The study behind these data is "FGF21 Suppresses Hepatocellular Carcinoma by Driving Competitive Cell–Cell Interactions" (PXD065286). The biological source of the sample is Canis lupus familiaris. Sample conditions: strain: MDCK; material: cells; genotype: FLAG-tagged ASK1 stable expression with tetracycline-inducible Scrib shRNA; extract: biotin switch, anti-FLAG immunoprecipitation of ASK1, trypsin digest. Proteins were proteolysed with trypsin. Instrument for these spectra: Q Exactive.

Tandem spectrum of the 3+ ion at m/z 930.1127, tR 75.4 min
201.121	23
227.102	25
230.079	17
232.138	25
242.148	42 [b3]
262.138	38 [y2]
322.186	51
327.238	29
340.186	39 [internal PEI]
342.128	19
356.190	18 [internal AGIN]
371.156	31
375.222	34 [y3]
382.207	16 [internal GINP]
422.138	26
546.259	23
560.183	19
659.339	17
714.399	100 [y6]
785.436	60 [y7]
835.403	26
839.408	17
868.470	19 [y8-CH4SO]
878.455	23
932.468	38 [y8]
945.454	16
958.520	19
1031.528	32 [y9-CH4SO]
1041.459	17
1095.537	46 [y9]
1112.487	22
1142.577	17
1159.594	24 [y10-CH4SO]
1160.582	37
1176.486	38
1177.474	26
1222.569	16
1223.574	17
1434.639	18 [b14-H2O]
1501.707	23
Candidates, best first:
1) LAGINPC[+45.9877]TETFTGTLQYM[+15.9949]APEIIDK (prob. 0.90)
Protein: mitogen-activated protein kinase kinase kinase (MAP3K5, A0A8C0M897) | Protein's organism: Canis lupus